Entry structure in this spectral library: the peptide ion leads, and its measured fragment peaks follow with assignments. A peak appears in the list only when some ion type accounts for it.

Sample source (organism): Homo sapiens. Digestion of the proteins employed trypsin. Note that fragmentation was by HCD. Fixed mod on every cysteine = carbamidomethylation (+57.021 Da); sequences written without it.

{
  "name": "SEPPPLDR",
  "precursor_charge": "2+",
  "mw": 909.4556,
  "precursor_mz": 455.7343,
  "ions": [[158.092, 2, "y1-NH3"], [167.118, 6, "internal PP-CO"], [175.119, 28, "y1"], [183.149, 3, "internal PL-CO"], [189.087, 29, "a2"], [195.113, 7, "internal PP"], [211.144, 2, "internal PL"], [217.082, 18, "b2"], [250.645, 18, "y4^2"], [299.171, 100, "y5^2"], [326.171, 2, "internal PLD"], [347.697, 97, "y6^2"], [403.229, 3, "y3"], [423.222, 5, "internal PPLD"], [483.259, 2, "y4-NH3"], [500.282, 68, "y4"], [520.275, 7, "internal PPPLD"], [579.327, 5, "y5-H2O"], [597.335, 48, "y5"], [676.376, 8, "y6-H2O"], [694.387, 39, "y6"]]
}
Confidence in the match: high, 99%

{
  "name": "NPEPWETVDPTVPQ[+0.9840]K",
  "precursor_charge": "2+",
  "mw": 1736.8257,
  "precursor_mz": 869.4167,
  "ions": [[102.055, 8, "immonium E"], [129.102, 8, "y1-H2O"], [130.086, 7, "y1-NH3"], [147.113, 30, "y1"], [159.090, 7, "immonium W"], [184.108, 9, "a2"], [195.076, 24, "b2-NH3"], [199.106, 6, "internal PT"], [201.123, 6, "internal TV"], [212.103, 64, "b2"], [227.102, 19, "internal PE"], [324.118, 33, "b3-NH3"], [341.145, 47, "b3"], [373.208, 100, "y3"], [413.182, 8, "internal EPW"], [670.374, 45, "y6"], [699.352, 23, "y12^2"], [728.319, 9, "internal PWETVD"], [785.400, 8, "y7"], [985.517, 8, "y9"], [1068.447, 7, "b9"], [1114.567, 9, "y10"], [1397.699, 60, "y12"]]
}
Confidence in the match: high, 99%

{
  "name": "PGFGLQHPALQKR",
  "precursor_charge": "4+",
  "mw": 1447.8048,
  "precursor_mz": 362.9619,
  "ions": [[110.073, 54, "immonium H"], [120.082, 100, "immonium F"], [127.088, 6, "a2"], [141.104, 9, "internal PA-CO"], [155.083, 13, "b2"], [169.098, 10, "internal PA"], [175.121, 24, "y1"], [177.104, 62, "internal GF-CO"], [205.098, 8, "internal GF"], [303.217, 16, "y2"], [331.179, 7, "a4"], [348.218, 8, "y6-NH3^2"], [356.730, 51, "y6^2"], [358.705, 6, "precursor-NH3^4"], [359.172, 15, "b4"], [369.193, 7, "b7^2"], [414.248, 9, "y3-NH3"], [417.720, 6, "b8^2"], [425.260, 19, "y7^2"], [431.275, 16, "y3"], [436.235, 11, "internal GLQH"], [444.264, 13, "a5"], [453.240, 16, "b9^2"], [472.260, 12, "b5"], [480.778, 19, "y8-NH3^2"], [489.288, 12, "y8^2"], [544.361, 17, "y4"], [565.829, 13, "y10-NH3^2"], [574.343, 54, "y10^2"], [598.373, 5, "y5-NH3"], [600.319, 8, "b6"], [615.399, 22, "y5"], [695.426, 12, "y6-NH3"], [712.452, 70, "y6"], [737.386, 9, "b7"], [849.513, 10, "y7"]]
}
Confidence in the match: high, 99%

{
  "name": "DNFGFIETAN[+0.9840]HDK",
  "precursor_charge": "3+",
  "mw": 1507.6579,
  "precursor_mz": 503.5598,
  "ions": [[102.055, 20, "immonium E"], [110.072, 7, "immonium H"], [120.081, 100, "immonium F"], [129.102, 12, "y1-H2O"], [130.086, 10, "y1-NH3"], [147.112, 12, "y1"], [177.102, 16, "internal FG-CO"], [202.082, 14, "a2"], [205.096, 21, "internal FG"], [212.066, 15, "b2-H2O"], [213.050, 15, "b2-NH3"], [215.138, 15, "internal IE-CO"], [230.076, 53, "b2"], [233.164, 24, "internal FI-CO"], [243.134, 12, "internal IE"], [253.092, 9, "internal N[+0.9840]H"], [257.615, 6, "y4^2"], [261.158, 7, "internal FI"], [262.139, 12, "y2"], [318.178, 5, "internal GFI"], [352.164, 15, "internal FGF"], [368.119, 6, "internal N[+0.9840]HD"], [399.200, 32, "y3"], [417.138, 18, "b4-NH3"], [434.167, 5, "b4"], [455.713, 5, "y8-H2O^2"], [464.722, 8, "y8^2"], [496.215, 10, "y4-H2O"], [514.224, 28, "y4"], [564.206, 6, "b5-NH3"], [585.260, 22, "y5"], [668.298, 15, "y6-H2O"], [686.308, 36, "y6"], [797.339, 27, "y7-H2O"], [815.351, 39, "y7"], [910.424, 6, "y8-H2O"], [928.436, 13, "y8"]]
}
Confidence in the match: high, 99%